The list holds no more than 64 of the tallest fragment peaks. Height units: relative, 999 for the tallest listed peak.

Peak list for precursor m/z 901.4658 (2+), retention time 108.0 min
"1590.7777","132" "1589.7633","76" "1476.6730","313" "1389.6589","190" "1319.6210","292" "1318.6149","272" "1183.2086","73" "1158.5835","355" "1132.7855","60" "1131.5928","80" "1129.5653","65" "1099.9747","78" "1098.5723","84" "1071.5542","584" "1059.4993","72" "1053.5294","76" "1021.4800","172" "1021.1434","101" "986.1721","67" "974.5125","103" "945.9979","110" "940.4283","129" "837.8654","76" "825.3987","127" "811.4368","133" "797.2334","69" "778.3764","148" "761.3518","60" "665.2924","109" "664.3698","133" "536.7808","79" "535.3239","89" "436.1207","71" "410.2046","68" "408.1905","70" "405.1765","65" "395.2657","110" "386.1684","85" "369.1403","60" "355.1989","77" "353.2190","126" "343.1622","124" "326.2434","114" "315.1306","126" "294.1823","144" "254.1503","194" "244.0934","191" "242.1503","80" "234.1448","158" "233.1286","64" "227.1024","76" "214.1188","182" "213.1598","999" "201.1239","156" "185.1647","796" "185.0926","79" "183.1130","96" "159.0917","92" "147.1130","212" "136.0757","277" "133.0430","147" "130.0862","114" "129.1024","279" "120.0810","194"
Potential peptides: {"LVLSAC(+57.02)SPYFEQIFK": "99%"}
Calculated mass: 1800.9120 Da | Explained intensity: 68% | Bond coverage: 12 of 14 | Protein: Transcription factor GAGA-like isoform X1 (LOC113499264, A0A7E5W4E5) | Protein positions: 51-65 | Species: Trichoplusia ni | Observed mass: 1800.917 Da | Order not fixed by the main ion series: L1-V2, Q12-I13
Fragment ions:
m/z 120.0810: imm F
m/z 129.1024: y1-H2O+
m/z 130.0862: y1-NH3+
m/z 133.0430: imm C(cam)
m/z 136.0757: imm Y
m/z 147.1130: y1+
m/z 183.1130: int(LS-H2O)
m/z 185.0926: int(SP)
m/z 185.1647: a2+
m/z 201.1239: int(LS)
m/z 213.1598: b2+
m/z 242.1503: int(QI)
m/z 294.1823: y2+
m/z 326.2434: b3+
m/z 395.2657: b4-H2O+
m/z 405.1765: int(FEQ)
m/z 408.1905: int(PYF)
m/z 535.3239: y4+
m/z 664.3698: y5+
m/z 665.2924: int(PYFEQ)
m/z 778.3764: int(PYFEQI)
m/z 811.4368: y6+
m/z 974.5125: y7+
m/z 1053.5294: y8-H2O+
m/z 1071.5542: y8+
m/z 1158.5835: y9+
m/z 1318.6149: y10+
m/z 1319.6210: y10+ isotope
m/z 1389.6589: y11+
m/z 1476.6730: y12+
m/z 1589.7633: y13+
m/z 1590.7777: y13+ isotope

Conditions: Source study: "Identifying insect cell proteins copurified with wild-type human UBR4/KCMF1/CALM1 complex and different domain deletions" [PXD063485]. The sample material stems from Trichoplusia ni. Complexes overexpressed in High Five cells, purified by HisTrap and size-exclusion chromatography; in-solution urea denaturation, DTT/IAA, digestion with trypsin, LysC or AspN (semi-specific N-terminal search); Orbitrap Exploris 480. Sample details: strain: High Five cells; material: purified recombinant human UBR4/KCMF1/CALM1 complex with copurified insect proteins; extract: HisTrap affinity and size-exclusion purification. Digested with trypsin. The instrument in this experiment was Orbitrap Exploris 480; ions were fragmented by HCD.